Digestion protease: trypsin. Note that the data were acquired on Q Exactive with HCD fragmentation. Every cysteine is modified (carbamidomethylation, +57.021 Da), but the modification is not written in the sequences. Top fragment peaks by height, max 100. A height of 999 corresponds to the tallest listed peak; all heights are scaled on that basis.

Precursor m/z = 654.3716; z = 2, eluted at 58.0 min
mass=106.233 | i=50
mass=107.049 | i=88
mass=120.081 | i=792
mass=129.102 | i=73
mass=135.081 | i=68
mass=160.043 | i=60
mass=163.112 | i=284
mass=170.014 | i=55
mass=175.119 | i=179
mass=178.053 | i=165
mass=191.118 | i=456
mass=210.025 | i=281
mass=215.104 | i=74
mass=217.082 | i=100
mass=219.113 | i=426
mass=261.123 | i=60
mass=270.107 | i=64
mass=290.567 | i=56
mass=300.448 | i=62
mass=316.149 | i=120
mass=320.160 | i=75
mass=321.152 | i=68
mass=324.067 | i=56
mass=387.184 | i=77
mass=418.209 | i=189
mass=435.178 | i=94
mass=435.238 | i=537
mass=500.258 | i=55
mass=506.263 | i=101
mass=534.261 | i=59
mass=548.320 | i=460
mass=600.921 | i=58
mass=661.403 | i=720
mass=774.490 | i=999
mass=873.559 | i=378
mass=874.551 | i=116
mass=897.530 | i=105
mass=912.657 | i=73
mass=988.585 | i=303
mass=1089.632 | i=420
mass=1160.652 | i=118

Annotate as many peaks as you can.
175.119 (y1) | 435.238 (y3) | 548.320 (y4) | 661.403 (y5) | 774.490 (y6) | 873.559 (y7) | 988.585 (y8) | 1089.632 (y9) | 1160.652 (y10) | 219.113 (b2) | 320.160 (b3) | 534.261 (b5) | 321.152 (y2-NH3) | 418.209 (y3-NH3) | 191.118 (a2) | 506.263 (a5) | 215.104 (DV internal) | 217.082 (TD internal) | 261.123 (PY internal) | 316.149 (TDV internal) | 120.081 (F immonium)

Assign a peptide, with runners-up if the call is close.
FATDVLLLPYR, 99%

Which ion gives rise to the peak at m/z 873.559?
m/z 873.559 is identified as y7, representing the last 7 residues (VLLLPYR), charge 1+.